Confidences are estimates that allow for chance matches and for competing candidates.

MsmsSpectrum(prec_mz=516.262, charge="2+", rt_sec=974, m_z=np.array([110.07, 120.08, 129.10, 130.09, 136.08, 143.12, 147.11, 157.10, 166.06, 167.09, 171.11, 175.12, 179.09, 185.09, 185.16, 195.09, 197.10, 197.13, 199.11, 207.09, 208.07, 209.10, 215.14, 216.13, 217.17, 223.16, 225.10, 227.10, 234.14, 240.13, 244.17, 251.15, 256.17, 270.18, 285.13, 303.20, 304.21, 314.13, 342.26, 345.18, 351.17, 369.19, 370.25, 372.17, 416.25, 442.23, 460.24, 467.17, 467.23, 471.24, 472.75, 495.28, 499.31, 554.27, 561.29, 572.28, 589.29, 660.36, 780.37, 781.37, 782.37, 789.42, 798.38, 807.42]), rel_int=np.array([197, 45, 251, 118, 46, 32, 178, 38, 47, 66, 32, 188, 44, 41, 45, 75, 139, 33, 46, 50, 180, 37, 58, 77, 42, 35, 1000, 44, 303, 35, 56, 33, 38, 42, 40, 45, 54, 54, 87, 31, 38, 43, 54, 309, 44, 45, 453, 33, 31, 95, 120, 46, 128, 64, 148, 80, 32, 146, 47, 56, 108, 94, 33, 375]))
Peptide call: SHFVTPESK 99%
Monoisotopic mass: 1030.5084 Da
Intensity explained: 70%
Bonds covered: 7 of 8
Protein match: Atp-dependent peptidase (A0A0F7SUQ3)
Residues: 562-570
Taxon: Phaffia rhodozyma
Ion assignments: 225.10 (b2) | 460.24 (y4) | 807.42 (y7) | 372.17 (b3) | 234.14 (y2) | 129.10 (y1-H2O) | 110.07 (immonium H) | 147.11 (y1) | 561.29 (y5) | 660.36 (y6) | 197.10 (a2) | 472.75 (y8²⁺) | 130.09 (y1-NH3) | 471.24 (b4) | 789.42 (y7-H2O) | 572.28 (b5) | 216.13 (y2-H2O) | 554.27 (b5-H2O) | 314.13 (internal PES) | 207.09 (b2-H2O) | 780.37 (b7-H2O) | 199.11 (internal TP) | 442.23 (y4-H2O) | 120.08 (immonium F) | 227.10 (internal PE) | 285.13 (internal HF) | 798.38 (b7) | 171.11 (internal TP-CO) | 345.18 (y3-H2O)

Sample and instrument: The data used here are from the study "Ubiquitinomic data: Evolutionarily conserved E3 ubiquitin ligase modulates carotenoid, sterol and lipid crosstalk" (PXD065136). Species of origin: Phaffia rhodozyma. Experimental condition: strain: CBS 6938; material: cells; time: 12 h culture; extract: K-ε-GG ubiquitin remnant peptide enrichment. The peptides result from digestion with trypsin. Instrument = Q Exactive HF-X; fragmentation = HCD.